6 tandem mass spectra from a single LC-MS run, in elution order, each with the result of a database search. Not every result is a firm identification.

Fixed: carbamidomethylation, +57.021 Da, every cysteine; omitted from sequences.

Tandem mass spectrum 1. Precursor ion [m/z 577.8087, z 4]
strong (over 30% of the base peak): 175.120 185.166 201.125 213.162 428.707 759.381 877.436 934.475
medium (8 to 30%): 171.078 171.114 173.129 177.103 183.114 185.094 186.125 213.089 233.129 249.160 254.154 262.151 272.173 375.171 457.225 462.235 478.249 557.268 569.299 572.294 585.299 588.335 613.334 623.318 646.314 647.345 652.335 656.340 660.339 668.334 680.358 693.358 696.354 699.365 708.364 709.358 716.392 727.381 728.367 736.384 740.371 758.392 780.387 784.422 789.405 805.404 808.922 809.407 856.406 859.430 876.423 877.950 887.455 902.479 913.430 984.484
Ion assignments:
y1	175.120
a2	185.166
b2	213.162
y2	262.151
y15+++	585.299
y5	588.335
b11++	613.334
y16+++	623.318
y17+++	656.340
y6-NH3	699.365
y6	716.392
y12++	727.381
b13++	728.367
y13++	784.422
y15++	877.436
y16++	934.475
Suggested sequence: LVEVNGENVEK(me)ETHQQVVSR
Assignment confidence: 0.55
Next best: LVEVNGENVEKE(me)THQQVVSR, probability 0.20
The peaks do not settle the modification site.
Observed mass: 2307.206 Da

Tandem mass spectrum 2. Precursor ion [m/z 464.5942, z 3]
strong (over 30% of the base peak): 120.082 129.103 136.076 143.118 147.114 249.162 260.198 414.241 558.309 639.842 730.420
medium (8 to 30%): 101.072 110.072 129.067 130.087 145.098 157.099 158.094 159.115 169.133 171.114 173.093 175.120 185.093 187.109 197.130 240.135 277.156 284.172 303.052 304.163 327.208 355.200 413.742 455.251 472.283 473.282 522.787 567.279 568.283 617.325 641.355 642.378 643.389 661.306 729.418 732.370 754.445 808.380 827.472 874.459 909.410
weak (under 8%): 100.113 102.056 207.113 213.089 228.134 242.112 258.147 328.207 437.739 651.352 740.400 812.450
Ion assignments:
imm. E	102.056
imm. Y	136.076
y1-NH3	158.094
y1	175.120
a2	249.162
b2	277.156
y2	304.163
y7++	437.739
y9++	522.787
y10++	558.309
y5	617.325
y11++	639.842
b6-NH3	643.389
y7	874.459
Suggested sequence: LYAGLK(me)DLAEER
Assignment confidence: 0.70
Next best: LYAGLKD(me)LAEER, probability 0.20
The peaks do not settle the modification site.
Observed mass: 1390.761 Da

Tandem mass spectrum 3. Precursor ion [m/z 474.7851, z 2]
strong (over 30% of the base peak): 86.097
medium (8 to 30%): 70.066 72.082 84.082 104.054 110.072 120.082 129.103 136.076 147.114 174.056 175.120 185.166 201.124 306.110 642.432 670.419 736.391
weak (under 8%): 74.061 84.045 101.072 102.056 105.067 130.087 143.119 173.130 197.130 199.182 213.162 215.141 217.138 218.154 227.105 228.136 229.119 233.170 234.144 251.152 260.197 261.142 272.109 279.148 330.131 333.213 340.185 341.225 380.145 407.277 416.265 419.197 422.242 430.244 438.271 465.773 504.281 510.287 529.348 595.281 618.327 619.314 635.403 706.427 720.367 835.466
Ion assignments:
imm. P	70.066
imm. E-H2O	84.045
imm. K-NH3	84.082
imm. L/I	86.097
imm. E	102.056
imm. H	110.072
y1-H2O	129.103
y1-NH3	130.087
y1	147.114
y2-NH3	201.124
y2	218.154
internal PE	227.105
a2	251.152
b2	279.148
precursor-H2O++	465.773
b5	618.327
y6	670.419
Suggested sequence: (fo)-IHPELLAK
Assignment confidence: 0.30
Observed mass: 947.556 Da

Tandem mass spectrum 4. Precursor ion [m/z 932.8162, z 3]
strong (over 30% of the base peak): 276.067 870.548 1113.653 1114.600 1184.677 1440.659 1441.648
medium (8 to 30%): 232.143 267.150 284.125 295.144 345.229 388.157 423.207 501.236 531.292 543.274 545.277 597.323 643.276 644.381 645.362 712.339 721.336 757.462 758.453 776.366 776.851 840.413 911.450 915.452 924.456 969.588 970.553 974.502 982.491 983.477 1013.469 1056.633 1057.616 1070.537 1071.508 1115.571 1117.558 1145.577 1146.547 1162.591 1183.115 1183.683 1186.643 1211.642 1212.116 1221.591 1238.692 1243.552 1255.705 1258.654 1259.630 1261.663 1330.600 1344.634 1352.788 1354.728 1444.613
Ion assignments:
b2	276.067
internal GPE	284.125
y4	531.292
internal PEVEK(me)	597.323
y5	644.381
y6	757.462
y7	870.548
y9	1056.633
y10	1113.653
y22++	1183.115
y11	1184.677
y23++	1211.642
y12-NH3	1238.692
b12	1330.600
y13	1352.788
b13	1444.613
Suggested sequence: DCVGPEVEK(me)ACANPAAGSVILLENLR
Assignment confidence: 0.20
Next best: DCVGPE(me)VEKACANPAAGSVILLENLR, probability 0.10; DCVGPEVE(me)KACANPAAGSVILLENLR, probability 0.10
The peaks do not settle the modification site.
Observed mass: 2795.427 Da

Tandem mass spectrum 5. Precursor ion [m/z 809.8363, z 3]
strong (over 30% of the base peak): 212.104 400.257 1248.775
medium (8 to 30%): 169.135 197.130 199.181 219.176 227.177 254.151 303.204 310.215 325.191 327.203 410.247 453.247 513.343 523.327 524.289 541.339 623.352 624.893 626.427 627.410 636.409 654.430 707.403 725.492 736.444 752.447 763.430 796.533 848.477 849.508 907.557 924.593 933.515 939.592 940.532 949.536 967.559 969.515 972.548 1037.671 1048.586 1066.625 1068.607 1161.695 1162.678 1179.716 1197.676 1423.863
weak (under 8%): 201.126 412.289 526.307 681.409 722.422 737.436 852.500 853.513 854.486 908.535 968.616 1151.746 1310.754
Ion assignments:
a2	199.181
internal VT	201.126
internal PN	212.104
b2	227.177
internal PK(fo)	254.151
y2	303.204
internal VLP	310.215
internal LPN	325.191
internal LGGV	327.203
y3	400.257
internal PNIQ	453.247
y4	513.343
b6-H2O	523.327
internal PNIQA	524.289
b6	541.339
internal PNIQAV	623.352
y11++	624.893
y5	626.427
b7-H2O	636.409
b7	654.430
y6	725.492
y7	796.533
b9	853.513
y8-NH3	907.557
y8	924.593
b11	967.559
y9	1037.671
b12	1066.625
b13-H2O	1161.695
b13-NH3	1162.678
b13	1179.716
y11	1248.775
Suggested sequence: LLGGVTIAQGGVLPNIQAVLLPK(fo)K
Assignment confidence: 0.90
Chemical formula: C112H195N29O30; Error: +10.1 ppm; Observed mass: 2426.487 Da

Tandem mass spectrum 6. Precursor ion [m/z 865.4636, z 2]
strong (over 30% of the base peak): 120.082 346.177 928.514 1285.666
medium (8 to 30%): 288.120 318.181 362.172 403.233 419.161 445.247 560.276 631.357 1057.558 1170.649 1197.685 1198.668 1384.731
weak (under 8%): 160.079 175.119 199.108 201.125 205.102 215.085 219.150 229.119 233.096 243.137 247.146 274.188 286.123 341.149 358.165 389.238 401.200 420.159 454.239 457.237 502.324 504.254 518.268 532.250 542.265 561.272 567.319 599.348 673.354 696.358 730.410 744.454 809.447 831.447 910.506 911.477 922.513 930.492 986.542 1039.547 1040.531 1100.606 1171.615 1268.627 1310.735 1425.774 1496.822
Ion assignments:
imm. F	120.082
y1	175.119
b2	199.108
internal TV	201.125
internal VF-CO	219.150
internal DL	229.119
internal LE	243.137
internal VF	247.146
y2	274.188
a3	318.181
b3	346.177
internal DLE	358.165
internal FVD	362.172
y3	403.233
b4	445.247
b5-H2O	542.265
b5	560.276
b6	673.354
y6	730.410
y8-H2O	910.506
y8-NH3	911.477
y8	928.514
y9-H2O	1039.547
y9-NH3	1040.531
y9	1057.558
y10	1170.649
y11-NH3	1268.627
y11	1285.666
y12	1384.731
Suggested sequence: (fo)-AVFVDLEPTVIDEVR
Assignment confidence: 0.90
Chemical formula: C78H124N18O26; Error: +11.1 ppm; Observed mass: 1728.913 Da

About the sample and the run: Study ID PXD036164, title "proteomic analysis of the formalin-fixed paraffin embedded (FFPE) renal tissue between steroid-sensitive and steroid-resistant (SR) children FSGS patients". organism=Homo sapiens. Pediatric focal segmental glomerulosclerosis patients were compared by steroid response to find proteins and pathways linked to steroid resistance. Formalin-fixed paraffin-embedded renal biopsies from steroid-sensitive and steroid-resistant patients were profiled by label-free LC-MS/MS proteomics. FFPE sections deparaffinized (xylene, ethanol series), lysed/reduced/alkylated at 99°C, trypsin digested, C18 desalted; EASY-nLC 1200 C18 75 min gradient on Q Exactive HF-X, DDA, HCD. Experimental condition: material: kidney biopsy, formalin-fixed paraffin-embedded; clinical group: focal segmental glomerulosclerosis (children). The proteins underwent trypsin digestion. Fragmentation was done with HCD.